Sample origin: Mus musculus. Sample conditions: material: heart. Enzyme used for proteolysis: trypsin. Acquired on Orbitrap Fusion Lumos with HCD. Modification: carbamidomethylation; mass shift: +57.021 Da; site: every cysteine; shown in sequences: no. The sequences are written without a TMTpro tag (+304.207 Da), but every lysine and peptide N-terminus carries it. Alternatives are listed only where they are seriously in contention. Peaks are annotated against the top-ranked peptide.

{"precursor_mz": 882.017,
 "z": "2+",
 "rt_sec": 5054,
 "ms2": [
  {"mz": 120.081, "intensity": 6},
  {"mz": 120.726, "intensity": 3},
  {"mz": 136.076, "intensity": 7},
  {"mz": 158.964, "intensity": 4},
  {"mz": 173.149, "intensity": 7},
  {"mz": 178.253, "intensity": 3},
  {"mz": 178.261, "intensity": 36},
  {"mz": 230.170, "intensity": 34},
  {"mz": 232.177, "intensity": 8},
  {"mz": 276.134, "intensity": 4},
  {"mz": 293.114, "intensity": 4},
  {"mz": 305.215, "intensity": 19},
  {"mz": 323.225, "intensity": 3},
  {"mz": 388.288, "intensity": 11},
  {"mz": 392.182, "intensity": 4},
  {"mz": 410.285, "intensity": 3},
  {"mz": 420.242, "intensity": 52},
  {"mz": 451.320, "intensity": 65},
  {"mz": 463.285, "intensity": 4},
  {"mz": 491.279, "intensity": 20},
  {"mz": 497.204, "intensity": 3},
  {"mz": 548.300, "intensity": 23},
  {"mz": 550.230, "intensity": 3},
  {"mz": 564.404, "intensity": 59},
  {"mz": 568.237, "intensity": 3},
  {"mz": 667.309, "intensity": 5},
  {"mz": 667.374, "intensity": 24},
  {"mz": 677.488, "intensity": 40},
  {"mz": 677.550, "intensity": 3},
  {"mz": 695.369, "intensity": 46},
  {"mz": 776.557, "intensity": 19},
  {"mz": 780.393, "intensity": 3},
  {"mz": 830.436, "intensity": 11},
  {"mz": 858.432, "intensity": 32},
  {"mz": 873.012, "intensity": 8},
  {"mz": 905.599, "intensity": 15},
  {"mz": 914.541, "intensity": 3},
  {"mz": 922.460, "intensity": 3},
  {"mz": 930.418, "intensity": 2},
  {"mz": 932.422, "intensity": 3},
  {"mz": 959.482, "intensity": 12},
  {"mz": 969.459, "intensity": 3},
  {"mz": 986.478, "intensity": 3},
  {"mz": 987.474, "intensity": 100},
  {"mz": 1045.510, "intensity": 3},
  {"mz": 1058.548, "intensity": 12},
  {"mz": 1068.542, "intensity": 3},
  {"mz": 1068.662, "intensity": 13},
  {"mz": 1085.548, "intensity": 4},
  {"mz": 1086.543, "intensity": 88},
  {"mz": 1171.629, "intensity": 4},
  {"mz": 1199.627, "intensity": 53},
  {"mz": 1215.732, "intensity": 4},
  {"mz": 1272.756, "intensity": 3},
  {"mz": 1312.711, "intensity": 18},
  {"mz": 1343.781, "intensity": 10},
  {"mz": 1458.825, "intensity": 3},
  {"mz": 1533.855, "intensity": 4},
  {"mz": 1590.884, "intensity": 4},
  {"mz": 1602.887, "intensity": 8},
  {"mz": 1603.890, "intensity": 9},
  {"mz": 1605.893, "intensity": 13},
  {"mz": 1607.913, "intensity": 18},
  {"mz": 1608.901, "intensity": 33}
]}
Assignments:
y1+ +K: 451.320
y2+ +L: 564.404
y3+ +I: 677.488
y4+ +V: 776.557
y5+ +E: 905.599
y6+ +Y: 1068.662
y7+ +F: 1215.732
y8+ +G: 1272.756
y9+ +A: 1343.781
b1+ +D: 420.242
b2+ +A: 491.279
b3+ +G: 548.300
b4+ +F: 695.369
b5+ +Y: 858.432
b6+ +E: 987.474
b7+ +V: 1086.543
b8+ +I: 1199.627
b9+ +L: 1312.711
b6-H2O+: 969.459
b7-H2O+: 1068.542
a2+: 463.285
a4+: 667.374
a5+: 830.436
a6+: 959.482
a7+: 1058.548
a8+: 1171.629
p-H2O++: 873.012
internal AGF: 276.134
internal YE: 293.114
internal YEV: 392.182
internal GFYE: 497.204
F immonium: 120.081
Y immonium: 136.076
tag ion: 305.215
Best hit: DAGFYEVILK [firm, 99%]
Formula: C71[13C]14H133N13[15N]4O22; Calculated mass: 1762.0162 Da; Matched intensity: 77%; Backbone bonds with an ion: 9 of 9; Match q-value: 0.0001; Protein match: Myomesin-1 (Myom1, Q62234); Protein positions: 1404-1413; Observed mass: 1762.019 Da